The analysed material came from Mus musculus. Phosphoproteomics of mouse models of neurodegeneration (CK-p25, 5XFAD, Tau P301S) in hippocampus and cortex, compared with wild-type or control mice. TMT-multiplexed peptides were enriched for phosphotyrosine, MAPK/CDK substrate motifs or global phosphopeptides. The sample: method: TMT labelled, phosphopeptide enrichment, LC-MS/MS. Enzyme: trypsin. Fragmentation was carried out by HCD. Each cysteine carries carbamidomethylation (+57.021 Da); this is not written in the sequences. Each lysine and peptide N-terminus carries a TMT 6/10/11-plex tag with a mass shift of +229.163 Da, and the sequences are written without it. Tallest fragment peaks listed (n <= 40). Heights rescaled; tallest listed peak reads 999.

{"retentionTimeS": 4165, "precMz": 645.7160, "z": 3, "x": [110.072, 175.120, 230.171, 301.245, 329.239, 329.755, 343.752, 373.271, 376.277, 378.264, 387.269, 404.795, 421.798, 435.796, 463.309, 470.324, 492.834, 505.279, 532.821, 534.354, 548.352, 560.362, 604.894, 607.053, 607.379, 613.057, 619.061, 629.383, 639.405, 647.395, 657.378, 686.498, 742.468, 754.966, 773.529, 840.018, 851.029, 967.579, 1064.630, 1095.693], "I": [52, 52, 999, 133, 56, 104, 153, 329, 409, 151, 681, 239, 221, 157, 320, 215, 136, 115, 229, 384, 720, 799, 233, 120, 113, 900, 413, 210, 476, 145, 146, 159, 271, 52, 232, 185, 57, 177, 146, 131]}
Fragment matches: 376.28 (y1); 463.31 (y2); 560.36 (y3); 329.24 (b1); 686.50 (b2); 343.75 (b2^2); 773.53 (b3); 387.27 (b3^2); 435.80 (b4^2); 1095.69 (b6); 548.35 (b6^2); 604.89 (b7^2); 629.38 (y4-98); 742.47 (y5-98); 967.58 (y7-98); 1064.63 (y8-98); 532.82 (y8-98^2); 754.97 (y10-98^2); 378.26 (b3-18^2); 639.41 (b8-98^2); 301.25 (a1); 613.06 (parent-98^3); 230.17 (intact tag)
Top hit: VKSPPQIS(+79.97)PSK
Posterior probability: 0.99
Modifications: phosphorylation on S8; Chemical formula: C76[13C]12H151N17[15N]3O25P; Calculated monoisotopic mass: 1934.1210 Da; Precursor mass error: +2.6 ppm; Share of listed intensity explained: 72%; Bond coverage: 9 of 10; Source protein: BCAS3 microtubule associated cell migration factor (Bcas3, Q8CCN5); Position in protein: 563-573; Precursor neutral mass: 1934.126 Da; Order not fixed by the main ion series: P5-Q6